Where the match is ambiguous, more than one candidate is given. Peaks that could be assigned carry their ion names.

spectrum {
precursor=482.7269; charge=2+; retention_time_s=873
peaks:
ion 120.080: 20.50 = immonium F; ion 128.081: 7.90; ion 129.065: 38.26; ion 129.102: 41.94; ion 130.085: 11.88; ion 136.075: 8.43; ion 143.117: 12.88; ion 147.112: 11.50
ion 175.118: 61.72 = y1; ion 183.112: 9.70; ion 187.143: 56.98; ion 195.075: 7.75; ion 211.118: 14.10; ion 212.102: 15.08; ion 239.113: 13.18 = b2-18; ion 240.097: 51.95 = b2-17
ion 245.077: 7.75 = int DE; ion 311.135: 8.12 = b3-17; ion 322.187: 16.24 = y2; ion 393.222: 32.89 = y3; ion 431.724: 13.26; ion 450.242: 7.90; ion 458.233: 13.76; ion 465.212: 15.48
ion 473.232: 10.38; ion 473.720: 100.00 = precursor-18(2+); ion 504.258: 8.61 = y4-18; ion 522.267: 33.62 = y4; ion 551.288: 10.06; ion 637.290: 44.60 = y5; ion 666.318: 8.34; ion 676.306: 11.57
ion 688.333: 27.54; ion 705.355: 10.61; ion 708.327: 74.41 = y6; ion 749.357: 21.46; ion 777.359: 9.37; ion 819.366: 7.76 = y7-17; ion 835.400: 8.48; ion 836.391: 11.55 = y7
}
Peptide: QQADEAFR
ID confidence: confident, 99%
Modifications: none
Formula: C40H61N13O15
Intensity explained: 55%
Backbone bonds with an ion: 7 of 7
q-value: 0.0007
Organism: Caenorhabditis elegans

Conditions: The sample originates from Caenorhabditis elegans. Sample conditions: material: embryos; treatment: heat stress (26 °C); extract: GFP-Trap immunoprecipitation. enzyme=trypsin. How were the spectra acquired? On Orbitrap Exploris 480, using HCD.